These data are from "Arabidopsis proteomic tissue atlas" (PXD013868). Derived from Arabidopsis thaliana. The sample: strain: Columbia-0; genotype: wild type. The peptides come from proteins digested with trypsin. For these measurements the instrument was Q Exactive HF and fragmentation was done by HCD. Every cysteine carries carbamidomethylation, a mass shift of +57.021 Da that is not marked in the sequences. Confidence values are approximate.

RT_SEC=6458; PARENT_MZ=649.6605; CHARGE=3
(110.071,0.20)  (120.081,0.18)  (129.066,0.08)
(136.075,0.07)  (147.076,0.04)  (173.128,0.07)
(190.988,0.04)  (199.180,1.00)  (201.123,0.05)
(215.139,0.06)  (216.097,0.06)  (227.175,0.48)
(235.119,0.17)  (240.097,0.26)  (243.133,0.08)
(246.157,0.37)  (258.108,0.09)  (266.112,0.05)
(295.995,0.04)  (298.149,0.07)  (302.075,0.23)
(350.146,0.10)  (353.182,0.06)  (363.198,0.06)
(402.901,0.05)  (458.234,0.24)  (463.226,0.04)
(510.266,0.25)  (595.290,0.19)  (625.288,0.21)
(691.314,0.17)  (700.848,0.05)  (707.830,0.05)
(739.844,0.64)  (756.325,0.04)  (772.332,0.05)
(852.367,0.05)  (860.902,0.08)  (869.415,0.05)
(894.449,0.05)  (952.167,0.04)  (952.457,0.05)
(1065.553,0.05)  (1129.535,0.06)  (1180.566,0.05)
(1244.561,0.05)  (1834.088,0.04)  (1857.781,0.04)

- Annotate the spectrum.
  363.198 -> y3 | 510.266 -> y4 | 625.288 -> y5 | 756.325 -> y6 | 869.415 -> y7 | 1129.535 -> y9 | 1244.561 -> y10 | 691.314 -> y11^2 | 739.844 -> y12^2 | 860.902 -> y14^2 | 227.175 -> b2 | 952.457 -> y8-64 | 1180.566 -> y10-64 | 199.180 -> a2 | 215.139 -> LE-28 internal | 235.119 -> PH internal | 243.133 -> LE internal | 350.146 -> PHD internal | 463.226 -> PHDL internal | 110.071 -> imm. H | 120.081 -> imm. F

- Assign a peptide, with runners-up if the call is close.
  #1 LLLEPHDLM[+15.9949]LMDFTSR, probability 95%